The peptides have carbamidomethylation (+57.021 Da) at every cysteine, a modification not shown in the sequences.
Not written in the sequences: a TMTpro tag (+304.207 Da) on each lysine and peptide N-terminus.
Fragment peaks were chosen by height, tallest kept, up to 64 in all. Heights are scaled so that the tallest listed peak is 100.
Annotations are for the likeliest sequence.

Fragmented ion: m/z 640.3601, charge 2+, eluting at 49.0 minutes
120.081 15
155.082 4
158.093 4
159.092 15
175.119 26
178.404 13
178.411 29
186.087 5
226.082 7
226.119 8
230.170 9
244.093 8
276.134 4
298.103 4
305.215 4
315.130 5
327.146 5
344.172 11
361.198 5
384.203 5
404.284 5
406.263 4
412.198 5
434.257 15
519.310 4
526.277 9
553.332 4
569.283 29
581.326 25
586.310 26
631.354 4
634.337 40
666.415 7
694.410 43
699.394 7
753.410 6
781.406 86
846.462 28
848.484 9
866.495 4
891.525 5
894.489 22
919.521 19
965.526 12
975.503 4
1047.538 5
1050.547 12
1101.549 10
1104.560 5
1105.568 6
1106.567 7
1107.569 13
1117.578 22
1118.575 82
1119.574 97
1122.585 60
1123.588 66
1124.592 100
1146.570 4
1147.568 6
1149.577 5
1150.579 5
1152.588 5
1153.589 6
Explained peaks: y1+ (175.119); y2+ (361.198); y5+ (586.310); y6+ (699.394); y7+ (846.462); b1+ (434.257); b2+ (581.326); b3+ (694.410); b5+ (848.484); b6+ (919.521); y1-NH3+ (158.093); y2-NH3+ (344.172); y5-NH3+ (569.283); a1+ (406.263); a2+ (553.332); a3+ (666.415); a6+ (891.525); parent-H2O++ (631.354); PGA internal (226.119); PGAW internal (412.198); immonium F (120.081); immonium W (159.092); whole tag (305.215)
First choice: EFLPGAWR
Conf.: secure
Elemental formula: C55[13C]7H91N13[15N]2O14
Calculated mass: 1278.7045 Da
Share of listed intensity explained: 28%
Backbone bonds with an ion: 6 of 7
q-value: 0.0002
Protein: Choline kinase alpha (CHKA, P35790)
Protein's organism: Homo sapiens
Order taken from the database: P4-G5

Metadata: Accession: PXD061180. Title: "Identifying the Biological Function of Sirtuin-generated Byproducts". The sample material stems from Homo sapiens. Sample conditions: strain: HCT116; material: cell lysate; extract: soluble fraction after 48-58 °C heat gradient; multiplexed treatments: water control, O-acetyl-ADP-ribose, ADP-ribose, nicotinamide, NAD, AMP (1 mM each). Cleavage enzyme: trypsin. Tandem mass spectra were obtained on Orbitrap Fusion Lumos by means of HCD fragmentation.